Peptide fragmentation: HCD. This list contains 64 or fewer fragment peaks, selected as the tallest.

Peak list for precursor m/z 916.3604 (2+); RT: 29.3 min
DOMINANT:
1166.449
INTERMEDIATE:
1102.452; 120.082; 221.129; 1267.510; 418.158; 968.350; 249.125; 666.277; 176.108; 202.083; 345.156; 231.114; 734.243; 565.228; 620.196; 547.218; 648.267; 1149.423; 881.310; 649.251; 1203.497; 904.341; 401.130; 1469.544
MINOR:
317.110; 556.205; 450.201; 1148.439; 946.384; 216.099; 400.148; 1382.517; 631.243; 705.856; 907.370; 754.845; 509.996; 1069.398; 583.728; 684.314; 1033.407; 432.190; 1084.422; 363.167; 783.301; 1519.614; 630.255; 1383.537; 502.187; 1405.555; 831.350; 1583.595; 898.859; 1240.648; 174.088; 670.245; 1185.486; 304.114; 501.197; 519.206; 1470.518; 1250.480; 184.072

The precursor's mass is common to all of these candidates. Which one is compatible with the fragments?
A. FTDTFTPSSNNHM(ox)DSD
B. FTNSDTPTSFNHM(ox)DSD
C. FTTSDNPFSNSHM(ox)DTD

(B)

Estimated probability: 0.99
Peak assignments:
ion	m/z
y10	1166.449
y10-CH4SO	1102.452
immonium F	120.082
a2	221.129
y11	1267.510
internal TNSD	418.158
y8	968.350
b2	249.125
b6	666.277
internal NS	202.083
b3-H2O	345.156
b2-H2O	231.114
y6	734.243
b5	565.228
y5	620.196
b5-H2O	547.218
b6-H2O	648.267
y10-NH3	1149.423
y7	881.310
b6-NH3	649.251
y11-CH4SO	1203.497
y13	1469.544
internal NSD	317.110
y5-CH4SO	556.205
b4	450.201
y10-H2O	1148.439
internal TN	216.099
y12	1382.517
precursor-H2O^2	907.370
y9	1069.398
y10^2	583.728
internal PTSFNH	684.314
b4-H2O	432.190
b3	363.167
y14-H2O^2	783.301
y13-CH4SO	1405.555
y14	1583.595
internal NS-CO	174.088
y6-CH4SO	670.245
internal SDT	304.114
y11-NH3	1250.480
internal NS-H2O	184.072